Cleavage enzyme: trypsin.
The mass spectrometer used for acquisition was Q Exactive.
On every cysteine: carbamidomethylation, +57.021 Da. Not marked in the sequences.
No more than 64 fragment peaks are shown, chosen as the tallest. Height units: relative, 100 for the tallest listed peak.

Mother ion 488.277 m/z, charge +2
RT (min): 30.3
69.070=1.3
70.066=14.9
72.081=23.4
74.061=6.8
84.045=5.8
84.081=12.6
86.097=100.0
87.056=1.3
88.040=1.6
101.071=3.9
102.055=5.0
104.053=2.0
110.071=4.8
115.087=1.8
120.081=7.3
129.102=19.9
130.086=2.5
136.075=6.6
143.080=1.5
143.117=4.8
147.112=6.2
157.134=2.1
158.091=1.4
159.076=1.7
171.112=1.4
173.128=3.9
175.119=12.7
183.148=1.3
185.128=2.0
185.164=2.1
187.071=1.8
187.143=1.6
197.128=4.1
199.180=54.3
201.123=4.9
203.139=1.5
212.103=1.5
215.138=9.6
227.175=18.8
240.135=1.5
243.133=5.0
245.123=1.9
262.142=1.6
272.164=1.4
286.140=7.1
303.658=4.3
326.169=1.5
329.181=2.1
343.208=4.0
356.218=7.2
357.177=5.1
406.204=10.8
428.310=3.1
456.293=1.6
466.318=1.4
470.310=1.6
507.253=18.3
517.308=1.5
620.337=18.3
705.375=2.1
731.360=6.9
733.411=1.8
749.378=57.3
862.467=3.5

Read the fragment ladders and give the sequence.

The neutral mass of the precursor (m/z 488.277, 2+) is 974.539 Da.

With water plus a proton (19.018) as the starting point, the y ladder from the C-terminus reads:
y1 175.119: +156.101 = R
y? 406.204: +231.085 = possibly A + C(+57.02) (order not shown)
y? 507.253: +101.049 = T
y? 620.337: +113.084 = L/I
y? 749.378: +129.041 = E
y? 862.467: +113.089 = L/I
Final y -> MH+: 113.08 = L/I

With a proton (1.007) as the starting point, the b ladder from the N-terminus reads:
b2 227.175: +226.168 = possibly L/I + L/I
b3 356.218: +129.043 = E

Reading, N- to C-terminus: LLELT<gap 231.085>R (unresolved stretches are given as masses). Leu and Ile weigh the same, so both are written L.

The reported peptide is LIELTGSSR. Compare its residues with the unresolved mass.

GSS accounts for the 231.085 gap (calc. 231.086).
Its calculated mass is 974.540 Da, and the precursor gives 974.539.

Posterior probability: 0.99
Fragment annotation:
ion	m/z
T immonium	74.06
E-H2O immonium	84.05
L/I immonium	86.10
E immonium	102.06
y1-NH3	158.09
int TG	159.08
y1	175.12
int LT-CO	187.14
int LT-H2O	197.13
a2	199.18
int LT	215.14
b2	227.18
int IE	243.13
y2-NH3	245.12
b3	356.22
y4	406.20
y5	507.25
y6	620.34
y7	749.38
y8	862.47